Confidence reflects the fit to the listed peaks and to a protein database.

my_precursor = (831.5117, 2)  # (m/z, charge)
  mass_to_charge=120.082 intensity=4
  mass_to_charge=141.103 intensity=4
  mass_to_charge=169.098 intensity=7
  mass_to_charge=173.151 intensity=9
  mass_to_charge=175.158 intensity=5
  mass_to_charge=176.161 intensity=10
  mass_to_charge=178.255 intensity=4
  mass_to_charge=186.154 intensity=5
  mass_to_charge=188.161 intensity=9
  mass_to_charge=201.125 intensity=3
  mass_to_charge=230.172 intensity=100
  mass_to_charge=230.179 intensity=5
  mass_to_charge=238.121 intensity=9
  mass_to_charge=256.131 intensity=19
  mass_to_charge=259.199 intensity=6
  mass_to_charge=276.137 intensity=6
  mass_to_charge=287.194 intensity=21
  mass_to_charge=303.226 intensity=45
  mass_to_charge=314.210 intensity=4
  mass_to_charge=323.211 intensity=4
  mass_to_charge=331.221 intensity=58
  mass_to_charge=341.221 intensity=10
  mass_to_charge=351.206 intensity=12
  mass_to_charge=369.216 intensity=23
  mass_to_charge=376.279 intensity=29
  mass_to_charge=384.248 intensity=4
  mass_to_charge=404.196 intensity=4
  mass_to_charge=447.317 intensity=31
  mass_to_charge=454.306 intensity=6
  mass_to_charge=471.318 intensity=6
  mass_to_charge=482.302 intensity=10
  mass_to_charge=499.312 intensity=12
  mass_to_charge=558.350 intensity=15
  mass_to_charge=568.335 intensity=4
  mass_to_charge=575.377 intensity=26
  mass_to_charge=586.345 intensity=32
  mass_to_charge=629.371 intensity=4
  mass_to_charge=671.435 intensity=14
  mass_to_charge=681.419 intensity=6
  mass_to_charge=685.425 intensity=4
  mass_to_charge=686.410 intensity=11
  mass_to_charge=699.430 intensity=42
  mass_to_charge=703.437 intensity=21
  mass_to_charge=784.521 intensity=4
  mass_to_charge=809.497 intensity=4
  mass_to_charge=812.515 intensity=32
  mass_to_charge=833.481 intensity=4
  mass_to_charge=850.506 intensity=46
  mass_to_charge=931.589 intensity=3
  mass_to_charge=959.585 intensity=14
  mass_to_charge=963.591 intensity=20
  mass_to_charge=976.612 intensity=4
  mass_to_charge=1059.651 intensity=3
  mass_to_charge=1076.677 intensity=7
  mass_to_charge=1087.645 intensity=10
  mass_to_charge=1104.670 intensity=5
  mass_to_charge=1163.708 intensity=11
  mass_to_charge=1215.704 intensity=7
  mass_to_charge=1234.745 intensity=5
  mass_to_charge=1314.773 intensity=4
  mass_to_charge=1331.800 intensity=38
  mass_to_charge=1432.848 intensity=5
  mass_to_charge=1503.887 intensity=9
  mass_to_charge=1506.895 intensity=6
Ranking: {"[TMT6plex]-TPASLIFQQAK[TMT6plex]": "99%"}
Elemental formula: C71[13C]8H130N16[15N]2O20
Precursor mass error: +10.3 ppm
Share of listed intensity explained: 84%
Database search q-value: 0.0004
Species: Desulfitobacterium hafniense
Neutral mass: 1661.009 Da
Residues the ladder does not order: none
Identified fragments: y1+ 376.279, y2+ 447.317, y3+ 575.377, y4+ 703.437, y5+ 850.506, y6+ 963.591, y6++ 482.302, y7+ 1076.677, y8+ 1163.708, y9+ 1234.745, y10+ 1331.800, b1+ 331.221, b3+ 499.312, b4+ 586.345, b5+ 699.430, b6+ 812.515, b7+ 959.585, b8+ 1087.645, b9+ 1215.704, y3-NH3+ 558.350, y4-H2O+ 685.425, y4-NH3+ 686.410, y5-NH3+ 833.481, y7-NH3+ 1059.651, y10-NH3+ 1314.773, b4-H2O+ 568.335, b5-H2O+ 681.419, a1+ 303.226, a3+ 471.318, a5+ 671.435, a6+ 784.521, a7+ 931.589, int(PA-CO) 141.103, int(PA) 169.098, int(SL) 201.125, int(PAS-H2O) 238.121, int(PAS) 256.131, int(FQ) 276.137, int(SLI) 314.210, int(PASL) 369.216, int(FQQ) 404.196, int(PASLIF) 629.371, immonium F 120.082, intact tag 230.172

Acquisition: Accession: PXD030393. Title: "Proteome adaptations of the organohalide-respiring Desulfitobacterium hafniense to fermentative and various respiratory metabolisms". Biological source: Desulfitobacterium hafniense DCB-2. Conditions of this sample: strain: DCB-2; material: cells; extract: OFF-Gel peptide fraction; fraction: 12. Digestion protease: trypsin. Spectra were recorded on Orbitrap Fusion Lumos using HCD fragmentation.